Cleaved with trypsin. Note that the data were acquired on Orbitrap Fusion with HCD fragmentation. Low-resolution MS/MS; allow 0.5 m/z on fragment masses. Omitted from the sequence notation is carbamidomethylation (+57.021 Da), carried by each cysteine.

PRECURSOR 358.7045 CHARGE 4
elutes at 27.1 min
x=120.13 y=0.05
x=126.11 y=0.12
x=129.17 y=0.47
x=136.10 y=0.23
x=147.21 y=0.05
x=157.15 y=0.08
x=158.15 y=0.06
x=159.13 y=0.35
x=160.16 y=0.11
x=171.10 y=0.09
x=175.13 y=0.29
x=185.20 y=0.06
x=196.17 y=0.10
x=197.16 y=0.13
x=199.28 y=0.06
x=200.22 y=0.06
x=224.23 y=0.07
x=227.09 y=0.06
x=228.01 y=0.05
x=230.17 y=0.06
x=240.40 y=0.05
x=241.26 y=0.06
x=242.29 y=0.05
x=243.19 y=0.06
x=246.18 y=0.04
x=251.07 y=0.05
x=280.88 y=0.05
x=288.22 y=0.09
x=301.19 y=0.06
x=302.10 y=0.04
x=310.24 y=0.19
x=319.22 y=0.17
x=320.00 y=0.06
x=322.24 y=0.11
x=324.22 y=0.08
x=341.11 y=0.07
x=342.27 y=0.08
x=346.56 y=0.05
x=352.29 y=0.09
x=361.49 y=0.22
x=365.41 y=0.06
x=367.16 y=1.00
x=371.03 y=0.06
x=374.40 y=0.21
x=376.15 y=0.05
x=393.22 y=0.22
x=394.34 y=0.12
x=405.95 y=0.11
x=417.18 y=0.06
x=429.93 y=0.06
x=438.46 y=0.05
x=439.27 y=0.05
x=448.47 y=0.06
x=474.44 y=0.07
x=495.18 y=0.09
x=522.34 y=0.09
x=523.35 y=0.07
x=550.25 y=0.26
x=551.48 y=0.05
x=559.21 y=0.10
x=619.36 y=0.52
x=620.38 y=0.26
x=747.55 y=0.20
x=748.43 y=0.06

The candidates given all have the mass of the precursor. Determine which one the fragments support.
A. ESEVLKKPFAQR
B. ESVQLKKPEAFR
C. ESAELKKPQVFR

The answer is B, ESVQLKKPEAFR. Looking at matched b and y ions, we get 4 for A, 14 for B and 7 for C.

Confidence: high
Identified fragments: y1 = 175.13; y2 = 322.24; y3 = 393.22; y3²⁺ = 197.16; y4 = 522.34; y5 = 619.36; y5²⁺ = 310.24; y6 = 747.55; y6²⁺ = 374.40; y7²⁺ = 438.46; y8²⁺ = 495.18; y9²⁺ = 559.21; y1-H2O = 157.15; a3 = 288.22; Imm-F = 120.13; y5 M+1 = 620.38; y6 M+1 = 748.43